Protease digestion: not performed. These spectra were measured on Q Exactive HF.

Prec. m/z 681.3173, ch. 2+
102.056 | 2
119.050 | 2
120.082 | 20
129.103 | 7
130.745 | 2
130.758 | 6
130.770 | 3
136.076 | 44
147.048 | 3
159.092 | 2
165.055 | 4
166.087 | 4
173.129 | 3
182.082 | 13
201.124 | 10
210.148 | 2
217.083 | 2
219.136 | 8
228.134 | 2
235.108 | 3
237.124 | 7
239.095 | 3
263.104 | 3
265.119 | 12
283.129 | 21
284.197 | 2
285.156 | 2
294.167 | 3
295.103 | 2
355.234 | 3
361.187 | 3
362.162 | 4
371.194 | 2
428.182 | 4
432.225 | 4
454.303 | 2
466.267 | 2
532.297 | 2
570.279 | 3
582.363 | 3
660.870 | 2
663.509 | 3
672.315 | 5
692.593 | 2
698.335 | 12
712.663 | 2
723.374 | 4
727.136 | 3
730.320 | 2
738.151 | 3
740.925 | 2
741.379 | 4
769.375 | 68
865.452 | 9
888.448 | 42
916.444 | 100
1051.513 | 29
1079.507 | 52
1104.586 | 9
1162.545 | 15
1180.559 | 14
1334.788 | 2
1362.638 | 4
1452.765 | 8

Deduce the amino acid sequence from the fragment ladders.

The precursor appears at m/z 681.3173 with charge 2+; its neutral mass is 1360.620 Da.

b ladder, starting at 1.007 for a proton, read from the N-terminus:
b2 294.167: +293.160 = maybe H + R; order not shown
b4 570.279: +276.112 = maybe E + F; order not shown
b5 698.335: +128.056 = Q
b6 769.375: +71.040 = A
b7 916.444: +147.069 = F
b8 1079.507: +163.063 = Y
b9 1180.559: +101.052 = T
Between the last b ion and the whole peptide (MH+ - H2O): 163.06 = Y

Combined: [gap 293.160][gap 276.112]QAFYTY. These steps give only the mass of each gap.

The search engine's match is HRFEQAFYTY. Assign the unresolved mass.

The gap of 293.160 is HR, calculated 293.160.
The gap of 276.112 is FE, calculated 276.111.
Peptide mass: 1360.620 Da (calculated).

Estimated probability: 0.99
Peak assignments: 102.056 = imm E, 120.082 = imm F, 136.076 = imm Y, 182.082 = y1, 265.119 = y2-H2O, 283.129 = y2, 294.167 = b2, 428.182 = y3-H2O, 570.279 = b4, 672.315 = precursor-H2O(2+), 698.335 = b5, 741.379 = a6, 769.375 = b6, 888.448 = a7, 916.444 = b7, 1051.513 = a8, 1079.507 = b8, 1162.545 = b9-H2O, 1180.559 = b9